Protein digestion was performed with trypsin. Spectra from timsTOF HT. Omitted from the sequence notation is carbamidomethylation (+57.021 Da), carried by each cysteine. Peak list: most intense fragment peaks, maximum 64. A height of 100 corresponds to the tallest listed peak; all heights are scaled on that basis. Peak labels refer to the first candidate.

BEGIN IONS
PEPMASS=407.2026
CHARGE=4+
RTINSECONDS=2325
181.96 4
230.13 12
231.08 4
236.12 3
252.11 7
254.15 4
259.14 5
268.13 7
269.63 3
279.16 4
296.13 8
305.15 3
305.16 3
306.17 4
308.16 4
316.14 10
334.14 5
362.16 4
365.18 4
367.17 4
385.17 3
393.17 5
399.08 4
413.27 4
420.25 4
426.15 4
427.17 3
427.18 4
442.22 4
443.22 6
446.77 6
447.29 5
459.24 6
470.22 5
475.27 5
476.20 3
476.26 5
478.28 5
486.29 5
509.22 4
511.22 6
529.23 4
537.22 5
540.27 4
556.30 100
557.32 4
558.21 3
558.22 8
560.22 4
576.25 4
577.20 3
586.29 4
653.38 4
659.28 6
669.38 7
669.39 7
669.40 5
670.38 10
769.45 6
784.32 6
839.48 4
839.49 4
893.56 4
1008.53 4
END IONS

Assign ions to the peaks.
mz,ion
459.24,y3 +HFR
230.13,y3^2
556.30,y4 +P
669.39,y5 +L
839.49,y7 +AV
420.25,y7^2
296.13,b3 +GTH
427.18,b4 +M
558.21,b5 +M
305.16,y2-NH3
442.22,y3-NH3
385.17,b7-H2O^2
470.22,b9-H2O^2

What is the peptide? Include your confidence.
GTHMMTQAVLPHFR, probability 99%

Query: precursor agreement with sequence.
Using the theoretical m/z of 407.2064, one obtains an error of -9.4 ppm.

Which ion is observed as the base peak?
At m/z 556.30 the ion is y4, which denotes the last 4 residues (PHFR), charge 1+.